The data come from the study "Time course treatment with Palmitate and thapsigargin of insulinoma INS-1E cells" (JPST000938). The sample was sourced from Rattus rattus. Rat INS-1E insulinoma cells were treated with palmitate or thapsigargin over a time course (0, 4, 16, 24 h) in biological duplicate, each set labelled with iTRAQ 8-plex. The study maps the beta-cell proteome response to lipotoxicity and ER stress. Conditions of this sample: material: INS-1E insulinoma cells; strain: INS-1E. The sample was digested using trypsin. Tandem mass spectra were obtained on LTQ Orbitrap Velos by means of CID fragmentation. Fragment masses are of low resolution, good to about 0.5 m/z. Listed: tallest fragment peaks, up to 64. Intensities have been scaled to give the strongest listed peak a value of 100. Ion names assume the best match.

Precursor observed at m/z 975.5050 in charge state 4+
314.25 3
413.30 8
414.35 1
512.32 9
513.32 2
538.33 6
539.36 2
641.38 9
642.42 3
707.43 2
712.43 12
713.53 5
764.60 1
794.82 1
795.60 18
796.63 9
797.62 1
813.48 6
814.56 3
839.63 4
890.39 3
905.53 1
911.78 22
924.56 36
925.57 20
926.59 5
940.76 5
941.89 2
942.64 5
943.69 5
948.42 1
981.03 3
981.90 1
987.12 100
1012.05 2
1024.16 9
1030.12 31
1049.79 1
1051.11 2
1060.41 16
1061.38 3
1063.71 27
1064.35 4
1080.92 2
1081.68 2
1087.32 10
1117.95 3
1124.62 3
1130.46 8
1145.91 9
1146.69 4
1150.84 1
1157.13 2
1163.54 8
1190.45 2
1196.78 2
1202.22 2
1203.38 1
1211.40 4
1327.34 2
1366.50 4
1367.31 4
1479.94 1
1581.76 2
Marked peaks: y2 at 538.33, y12++ at 839.63, y14++ at 940.76, y17++ at 1060.41, y19++ at 1145.91, y20++ at 1202.22, y24++ at 1366.50, y28+++ at 1063.71, y29+++ at 1087.32, b3 at 314.25, b4 at 413.30, b5 at 512.32, b6 at 641.38, b7 at 712.43, b8 at 813.48, b9 at 942.64, b9-H2O at 924.56, b4 13C at 414.35, b5 13C at 513.32, y2 13C at 539.36, b6 13C at 642.42, b7 13C at 713.53, b8 13C at 814.56, b9-H2O 13C at 925.57
Match: [Acetyl]-ATVVVEATEPEPSGSIGNPAATTSPSLSHRFLDSK[iTRAQ8plex]
Certainty: high
Modified residues: acetylation on the N-terminus and an iTRAQ 8-plex tag on K35; Chemical formula: C162[13C]7H272N45[15N]O59; Monoisotopic mass: 3897.9903 Da; Precursor error: +0.2 ppm; Intensity explained: 43%; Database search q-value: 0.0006; From protein: Microtubule-associated protein 1B (Map1b, P15205); Residues: 2-36; Observed mass: 3897.991 Da; Residues whose order the peaks leave open: A1-V3, P10-E11, P12-S15, G17-N18, P19-A21, S24-D33, S34-K35